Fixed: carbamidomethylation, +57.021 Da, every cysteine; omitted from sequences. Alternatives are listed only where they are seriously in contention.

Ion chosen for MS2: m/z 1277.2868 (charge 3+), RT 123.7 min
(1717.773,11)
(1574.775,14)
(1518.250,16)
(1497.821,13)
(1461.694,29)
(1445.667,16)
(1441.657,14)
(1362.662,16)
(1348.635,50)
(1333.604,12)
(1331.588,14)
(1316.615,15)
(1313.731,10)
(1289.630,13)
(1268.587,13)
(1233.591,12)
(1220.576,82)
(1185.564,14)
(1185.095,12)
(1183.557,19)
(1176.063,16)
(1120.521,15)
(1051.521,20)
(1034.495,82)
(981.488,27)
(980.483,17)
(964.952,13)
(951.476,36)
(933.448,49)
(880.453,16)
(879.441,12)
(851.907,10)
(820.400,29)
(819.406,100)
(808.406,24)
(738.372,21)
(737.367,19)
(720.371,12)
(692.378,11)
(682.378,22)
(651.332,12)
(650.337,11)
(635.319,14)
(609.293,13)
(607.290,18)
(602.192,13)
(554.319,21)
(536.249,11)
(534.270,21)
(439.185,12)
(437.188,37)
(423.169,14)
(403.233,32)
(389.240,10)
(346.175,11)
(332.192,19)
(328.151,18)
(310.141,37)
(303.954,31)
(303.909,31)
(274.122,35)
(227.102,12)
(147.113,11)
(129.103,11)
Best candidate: DVEDESTGLEKIEQQLNPETLLQWTNPSTMANAK (fairly high)
Monoisotopic mass: 3828.8364 Da
Precursor mass error: +0.6 ppm
Share of listed intensity explained: 48%
Cleavages seen: 13 of 33
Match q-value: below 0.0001
From protein: Serpin B5 (Serpinb5, P70124)
Protein positions: 235-268
Taxon: Mus musculus
Precursor neutral mass: 3828.839 Da
Order not fixed by the main ion series: D1-I12, Q14-N17, P18-L22, P27-S28, N32-A33
Matched peaks: 147.113 y1, 332.192 y3, 403.233 y4, 534.270 y5, 635.319 y6, 819.406 y8, 933.448 y9, 1034.495 y10, 1220.576 y11, 1348.635 y12, 951.476 y17^2, 1316.615 b12, 1445.667 b13, 964.952 b17^2, 129.103 y1-H2O, 1176.063 b21-H2O^2, 227.102 internal-PE, 310.141 internal-PET-H2O, 328.151 internal-PET, 554.319 internal-PETLL, 682.378 internal-PETLLQ

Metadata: Organism of origin: Mus musculus. Digestion was done with trypsin. Measured on Q Exactive HF-X (HCD).